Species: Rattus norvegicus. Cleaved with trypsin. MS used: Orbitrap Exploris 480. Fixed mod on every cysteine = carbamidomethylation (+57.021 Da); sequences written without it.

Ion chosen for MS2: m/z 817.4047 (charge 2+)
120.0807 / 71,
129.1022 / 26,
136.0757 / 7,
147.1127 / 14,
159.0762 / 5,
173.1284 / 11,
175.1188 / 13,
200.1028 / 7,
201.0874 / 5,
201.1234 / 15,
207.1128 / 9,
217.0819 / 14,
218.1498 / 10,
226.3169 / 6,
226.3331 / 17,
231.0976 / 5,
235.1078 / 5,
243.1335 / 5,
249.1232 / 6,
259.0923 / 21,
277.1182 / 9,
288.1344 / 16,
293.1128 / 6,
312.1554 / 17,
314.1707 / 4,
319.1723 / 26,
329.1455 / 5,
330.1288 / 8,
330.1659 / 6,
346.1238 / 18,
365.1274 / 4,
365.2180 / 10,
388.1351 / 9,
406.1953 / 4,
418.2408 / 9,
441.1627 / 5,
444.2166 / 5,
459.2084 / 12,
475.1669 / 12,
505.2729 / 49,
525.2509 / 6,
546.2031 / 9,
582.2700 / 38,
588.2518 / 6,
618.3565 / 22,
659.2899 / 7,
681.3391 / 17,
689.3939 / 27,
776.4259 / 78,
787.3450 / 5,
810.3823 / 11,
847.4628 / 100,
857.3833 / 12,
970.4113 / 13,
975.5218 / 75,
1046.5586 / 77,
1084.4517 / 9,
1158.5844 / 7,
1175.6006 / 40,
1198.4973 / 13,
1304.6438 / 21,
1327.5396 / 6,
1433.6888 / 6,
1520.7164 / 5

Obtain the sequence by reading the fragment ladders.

Precursor m/z 817.4047 at 2+ works out to 1632.795 Da neutral mass.

y ions, from the C-terminus, starting at water plus a proton (19.018):
y1 175.1188: +156.1010 = R
y3 319.1723: +144.0535 = a gap (could be G + S, in either order)
y4 418.2408: +99.0685 = V
y5 505.2729: +87.0321 = S
y6 618.3565: +113.0836 = L/I
y7 689.3939: +71.0374 = A
y8 776.4259: +87.0320 = S
y9 847.4628: +71.0369 = A
y10 975.5218: +128.0590 = Q
y11 1046.5586: +71.0368 = A
y12 1175.6006: +129.0420 = E
y13 1304.6438: +129.0432 = E
y14 1433.6888: +129.0450 = E
y15 1520.7164: +87.0276 = S
What is left from the last y ion to MH+: 113.09 = L/I

b series, N-terminal residue first, counted from a proton (1.007):
b2 201.1234: +200.1161 = a gap (could be L/I + S, or T + V, in either order)
b3 330.1659: +129.0425 = E
b4 459.2084: +129.0425 = E
b5 588.2518: +129.0434 = E
b6 659.2899: +71.0381 = A
b7 787.3450: +128.0551 = Q

These singly charged ions give only part of the sequence: LSEEEAQASALSV[gap 144.0535]R. L = Leu or Ile.

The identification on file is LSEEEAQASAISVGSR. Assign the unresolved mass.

144.0535: GS, 144.053 by calculation
The peptide's calculated mass is 1632.795 Da.

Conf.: confident
Peak annotations: a2 (173.1284), y1 (175.1188), int. AQ (200.1028), int. EA (201.0874), b2 (201.1234), int. SE (217.0819), int. EE-CO (231.0976), int. EE (259.0923), b3-H2O (312.1554), y3 (319.1723), int. EAQ (329.1455), int. EEA (330.1288), b3 (330.1659), int. SEE (346.1238), int. EEE (388.1351), y4 (418.2408), b4 (459.2084), int. SEEE (475.1669), y5 (505.2729), b5 (588.2518), y6 (618.3565), b6 (659.2899), y7 (689.3939), y8 (776.4259), b7 (787.3450), y9 (847.4628), y10 (975.5218), y11 (1046.5586), y12-NH3 (1158.5844), y12 (1175.6006), y13 (1304.6438), y14 (1433.6888), y15 (1520.7164)
Another precursor seems to contribute: ASFENNCEVGCFAK (2+), giving y1 (147.1127), b2 (159.0762), y2 (218.1498), y3 (365.2180), y4 (525.2509), y5 (582.2700), y6 (681.3391), y7 (810.3823), y8 (970.4113), y9 (1084.4517), y10 (1198.4973), y11 (1327.5396)